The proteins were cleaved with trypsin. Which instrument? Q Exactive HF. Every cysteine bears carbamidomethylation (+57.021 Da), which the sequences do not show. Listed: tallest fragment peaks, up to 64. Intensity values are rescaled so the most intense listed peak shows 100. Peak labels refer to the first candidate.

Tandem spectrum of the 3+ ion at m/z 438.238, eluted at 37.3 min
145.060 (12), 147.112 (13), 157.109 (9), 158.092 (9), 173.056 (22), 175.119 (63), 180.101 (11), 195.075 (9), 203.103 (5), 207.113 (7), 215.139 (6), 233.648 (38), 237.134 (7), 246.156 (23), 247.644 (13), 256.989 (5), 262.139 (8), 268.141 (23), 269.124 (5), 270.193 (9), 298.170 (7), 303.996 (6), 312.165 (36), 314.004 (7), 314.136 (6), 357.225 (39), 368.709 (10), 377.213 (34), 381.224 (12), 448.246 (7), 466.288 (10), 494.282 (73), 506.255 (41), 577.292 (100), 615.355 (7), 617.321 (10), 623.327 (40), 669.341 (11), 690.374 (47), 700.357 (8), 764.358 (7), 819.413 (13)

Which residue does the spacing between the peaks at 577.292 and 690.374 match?
The two peaks differ by 113.082; this matches leucine or isoleucine (L/I), residue mass 113.084.

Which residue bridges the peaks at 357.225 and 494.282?
For a gap of 137.057, the match is histidine (H), with residue mass 137.059.

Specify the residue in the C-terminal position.
Arginine, written R.

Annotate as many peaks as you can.
175.119 → y1
377.213 → y3
506.255 → y4
577.292 → y5
690.374 → y6
819.413 → y7
270.193 → b2
357.225 → b3
494.282 → b4
247.644 → b4^2
623.327 → b5
312.165 → b5^2
368.709 → b6^2
157.109 → y1-18
158.092 → y1-17
466.288 → a4
203.103 → internal TT

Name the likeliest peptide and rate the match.
* RLSHELAETTR [0.99]

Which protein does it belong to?
Protein bicaudal D homolog 2 (BICD2, Q8TD16), residues 28 to 38.

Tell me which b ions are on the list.
b2, b3, b4, b5 and b6.

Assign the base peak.
mz=577.292; ion=y5; description=the last 5 residues (AETTR), charge 1+

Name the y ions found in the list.
y1, y3, y4, y5, y6 and y7.